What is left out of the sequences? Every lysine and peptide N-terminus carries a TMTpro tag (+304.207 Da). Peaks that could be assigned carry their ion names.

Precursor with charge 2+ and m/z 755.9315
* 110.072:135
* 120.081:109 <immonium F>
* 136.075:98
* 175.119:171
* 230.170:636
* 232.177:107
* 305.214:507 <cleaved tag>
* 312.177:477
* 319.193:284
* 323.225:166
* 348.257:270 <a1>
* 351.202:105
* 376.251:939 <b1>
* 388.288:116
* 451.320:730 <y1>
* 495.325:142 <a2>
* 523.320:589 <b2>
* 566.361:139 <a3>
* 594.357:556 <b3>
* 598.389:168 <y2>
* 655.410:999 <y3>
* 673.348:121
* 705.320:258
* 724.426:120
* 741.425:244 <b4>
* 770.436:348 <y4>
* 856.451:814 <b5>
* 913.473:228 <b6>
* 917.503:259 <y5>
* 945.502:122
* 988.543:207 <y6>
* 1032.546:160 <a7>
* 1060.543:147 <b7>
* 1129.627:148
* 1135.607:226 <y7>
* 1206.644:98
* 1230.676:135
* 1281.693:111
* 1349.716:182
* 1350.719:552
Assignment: AFAFDGFK, 0.99
PTMs: only the fixed ones; Elemental formula: C61[13C]14H109N11[15N]4O17; Intensity explained: 65%; Bonds covered: 7 of 7; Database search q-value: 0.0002; Protein match: Ryanodine receptor 2 (Ryr2, E9Q401); Organism: Mus musculus; Measured neutral mass: 1509.848 Da

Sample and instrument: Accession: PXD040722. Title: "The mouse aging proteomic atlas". In terms of species, the sample is from Mus musculus. Experimental condition: strain: C57BL/6J; genotype: wild type; mixed in run: ages 6, 15, 24 and 30 months. Digestion of the proteins employed trypsin. Acquisition instrument: Orbitrap Fusion Lumos.